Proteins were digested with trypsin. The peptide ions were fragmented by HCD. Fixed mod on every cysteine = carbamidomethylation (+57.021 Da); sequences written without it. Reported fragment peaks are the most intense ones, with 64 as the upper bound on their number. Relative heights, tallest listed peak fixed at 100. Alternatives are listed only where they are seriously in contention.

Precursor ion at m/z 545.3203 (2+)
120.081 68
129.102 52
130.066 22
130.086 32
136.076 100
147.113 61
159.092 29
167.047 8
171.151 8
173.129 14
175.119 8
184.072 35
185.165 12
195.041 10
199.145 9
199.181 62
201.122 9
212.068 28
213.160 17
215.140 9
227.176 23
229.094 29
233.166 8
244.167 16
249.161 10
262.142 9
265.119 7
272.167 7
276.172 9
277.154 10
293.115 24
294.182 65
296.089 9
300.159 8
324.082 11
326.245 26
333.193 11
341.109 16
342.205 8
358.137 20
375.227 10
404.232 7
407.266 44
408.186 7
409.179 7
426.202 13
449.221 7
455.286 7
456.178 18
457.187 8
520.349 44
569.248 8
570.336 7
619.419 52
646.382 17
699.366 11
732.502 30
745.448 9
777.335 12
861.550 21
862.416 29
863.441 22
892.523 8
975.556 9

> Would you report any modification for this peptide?
Negative.

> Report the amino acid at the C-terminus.
Lysine (K).

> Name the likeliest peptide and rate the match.
NNELVLLFK
Certainty: high

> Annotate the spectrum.
120.081 -> imm F | 294.182 -> y2 | 147.113 -> y1 | 619.419 -> y5 | 129.102 -> y1-H2O | 520.349 -> y4 | 407.266 -> y3 | 130.086 -> y1-NH3 | 732.502 -> y6 | 229.094 -> b2 | 212.068 -> b2-NH3 | 326.245 -> LVL internal | 861.550 -> y7 | 358.137 -> b3 | 341.109 -> b3-NH3 | 277.154 -> y2-NH3 | 276.172 -> y2-H2O | 342.205 -> ELV internal | 455.286 -> ELVL internal

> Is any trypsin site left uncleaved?
No.